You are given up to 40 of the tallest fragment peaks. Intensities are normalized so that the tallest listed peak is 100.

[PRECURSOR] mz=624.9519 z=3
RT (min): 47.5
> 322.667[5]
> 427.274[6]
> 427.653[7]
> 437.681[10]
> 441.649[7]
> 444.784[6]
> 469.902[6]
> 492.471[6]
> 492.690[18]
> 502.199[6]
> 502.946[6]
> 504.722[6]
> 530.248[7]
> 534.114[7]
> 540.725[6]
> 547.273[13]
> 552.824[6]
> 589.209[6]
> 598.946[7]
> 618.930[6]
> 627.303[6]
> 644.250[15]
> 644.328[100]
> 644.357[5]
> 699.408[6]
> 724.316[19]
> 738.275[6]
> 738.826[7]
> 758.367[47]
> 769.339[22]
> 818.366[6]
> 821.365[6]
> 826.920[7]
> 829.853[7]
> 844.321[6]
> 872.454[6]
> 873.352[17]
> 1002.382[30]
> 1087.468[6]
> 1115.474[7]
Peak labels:
y3+	547.273
y4+	644.328
y4++	322.667
y5+	758.367
b6+	644.250
b8+	873.352
b9+	1002.382
b10+	1115.474
y3-NH3+	530.248
y4-NH3+	627.303
b9-H2O++	492.690
Candidate: ASC(cam)SHTTQELNPWWR (confidence 90%)
Formula: C81H117N25O25S
Monoisotopic mass: 1871.8373 Da
Mass error: -1.8 ppm
Matched intensity: 56%
Cleavages seen: 6 of 14
Protein: Si:ch211-215k15.4 (LOC116036022, A0A8D0CX14)
Residues: 223-237
Measured neutral mass: 1871.834 Da
Residues whose order the peaks leave open: A1-T6, T7-Q8, W13-R15

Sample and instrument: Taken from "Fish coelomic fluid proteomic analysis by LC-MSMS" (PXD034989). Proteins were proteolysed with trypsin. Acquisition was done on timsTOF Pro.